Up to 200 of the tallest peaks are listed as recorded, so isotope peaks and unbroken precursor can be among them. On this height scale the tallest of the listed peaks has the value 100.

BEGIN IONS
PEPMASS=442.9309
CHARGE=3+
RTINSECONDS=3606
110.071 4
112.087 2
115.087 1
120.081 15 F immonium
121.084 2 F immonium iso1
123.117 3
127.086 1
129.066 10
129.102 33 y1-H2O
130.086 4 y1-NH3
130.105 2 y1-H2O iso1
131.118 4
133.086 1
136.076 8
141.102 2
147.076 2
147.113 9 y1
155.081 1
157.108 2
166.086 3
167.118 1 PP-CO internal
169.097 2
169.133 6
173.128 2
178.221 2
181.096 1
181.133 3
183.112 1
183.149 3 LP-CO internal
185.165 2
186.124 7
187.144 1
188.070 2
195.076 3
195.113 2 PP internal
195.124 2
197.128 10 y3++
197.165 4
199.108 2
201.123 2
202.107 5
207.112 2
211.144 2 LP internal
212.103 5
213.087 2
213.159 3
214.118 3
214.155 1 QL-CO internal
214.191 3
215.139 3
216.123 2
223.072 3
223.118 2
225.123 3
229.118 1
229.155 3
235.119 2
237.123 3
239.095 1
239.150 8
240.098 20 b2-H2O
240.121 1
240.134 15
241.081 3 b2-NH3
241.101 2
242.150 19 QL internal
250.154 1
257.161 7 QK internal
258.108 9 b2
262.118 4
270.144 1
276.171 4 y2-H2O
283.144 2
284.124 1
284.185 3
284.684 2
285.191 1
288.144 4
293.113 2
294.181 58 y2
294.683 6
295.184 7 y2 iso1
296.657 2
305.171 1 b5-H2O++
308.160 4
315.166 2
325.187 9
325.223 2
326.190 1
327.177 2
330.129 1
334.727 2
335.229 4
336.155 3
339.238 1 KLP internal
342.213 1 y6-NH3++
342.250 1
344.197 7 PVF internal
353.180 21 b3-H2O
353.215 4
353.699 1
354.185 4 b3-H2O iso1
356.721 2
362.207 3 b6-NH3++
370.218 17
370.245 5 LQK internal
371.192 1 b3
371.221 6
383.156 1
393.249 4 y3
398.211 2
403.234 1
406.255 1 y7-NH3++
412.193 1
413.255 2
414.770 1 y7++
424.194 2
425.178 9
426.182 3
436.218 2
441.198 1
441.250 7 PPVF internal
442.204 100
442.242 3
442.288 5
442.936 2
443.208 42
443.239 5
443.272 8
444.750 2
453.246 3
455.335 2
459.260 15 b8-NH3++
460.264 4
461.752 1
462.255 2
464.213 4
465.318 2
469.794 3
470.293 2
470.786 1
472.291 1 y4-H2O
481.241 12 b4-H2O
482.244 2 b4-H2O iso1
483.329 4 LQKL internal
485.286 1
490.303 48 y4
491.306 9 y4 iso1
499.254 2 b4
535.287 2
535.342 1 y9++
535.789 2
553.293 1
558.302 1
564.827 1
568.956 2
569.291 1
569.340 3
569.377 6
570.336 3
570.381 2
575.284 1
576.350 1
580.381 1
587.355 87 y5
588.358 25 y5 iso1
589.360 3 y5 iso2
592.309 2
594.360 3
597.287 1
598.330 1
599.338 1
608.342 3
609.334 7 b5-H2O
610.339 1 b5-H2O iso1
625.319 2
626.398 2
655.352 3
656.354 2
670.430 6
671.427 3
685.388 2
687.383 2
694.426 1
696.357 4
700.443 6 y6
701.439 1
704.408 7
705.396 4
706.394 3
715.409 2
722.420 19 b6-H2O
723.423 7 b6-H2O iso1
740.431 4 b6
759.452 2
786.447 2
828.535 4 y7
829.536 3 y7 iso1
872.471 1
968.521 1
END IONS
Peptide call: EQLQKLPPVFK
Reliability: 0.99
Formula: C63H103N15O16
Monoisotopic mass: 1325.7707 Da
Precursor error: +0.1 ppm
Intensity explained: 49%
Bonds covered: 9 of 10
Protein: 3-ketoacyl-CoA thiolase, mitochondrial (ACAA2, P42765)
Organism: Homo sapiens
Order taken from the database: E1-Q2

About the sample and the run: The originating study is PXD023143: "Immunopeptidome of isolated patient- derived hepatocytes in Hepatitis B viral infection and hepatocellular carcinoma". The sample was obtained from Homo sapiens. Sample details: extract: HLA-I bound peptides (immunoprecipitation). Take into account that no protease digestion was applied to these peptides. MS/MS on Orbitrap Fusion Lumos, fragmentation by HCD.